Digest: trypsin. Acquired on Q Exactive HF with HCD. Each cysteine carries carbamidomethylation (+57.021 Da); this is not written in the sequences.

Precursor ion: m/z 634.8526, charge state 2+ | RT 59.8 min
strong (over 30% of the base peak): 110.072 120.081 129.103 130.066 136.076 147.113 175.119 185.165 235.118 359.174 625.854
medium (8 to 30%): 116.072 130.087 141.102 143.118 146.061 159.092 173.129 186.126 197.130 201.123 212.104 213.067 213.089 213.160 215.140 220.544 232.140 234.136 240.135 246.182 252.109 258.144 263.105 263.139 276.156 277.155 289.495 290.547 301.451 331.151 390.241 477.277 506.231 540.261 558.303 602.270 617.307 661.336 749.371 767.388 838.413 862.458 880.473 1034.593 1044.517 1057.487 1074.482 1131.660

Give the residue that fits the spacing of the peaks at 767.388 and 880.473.
The distance between the peaks is 113.085, which fits the residue mass of leucine or isoleucine (L/I), 113.084.

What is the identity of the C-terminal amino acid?
Lysine, symbol K.

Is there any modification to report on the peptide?
No reportable modification.

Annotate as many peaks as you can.
147.113 = y1; 276.156 = y2; 1034.593 = y9; 1131.660 = y10; 235.118 = b2; 767.388 = b7; 880.473 = b8; 129.103 = y1-H2O; 130.087 = y1-NH3; 258.144 = y2-H2O; 331.151 = b3-H2O; 749.371 = b7-H2O; 862.458 = b8-H2O; 625.854 = parent-H2O++; 110.072 = H immonium; 120.081 = F immonium

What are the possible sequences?
HPNLSFALLEK (99%)

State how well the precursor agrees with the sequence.
Calculation gives m/z 634.8535, hence an error of -1.4 ppm.

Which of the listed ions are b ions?
b2, b7 and b8.

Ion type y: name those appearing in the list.
y1, y2, y9 and y10.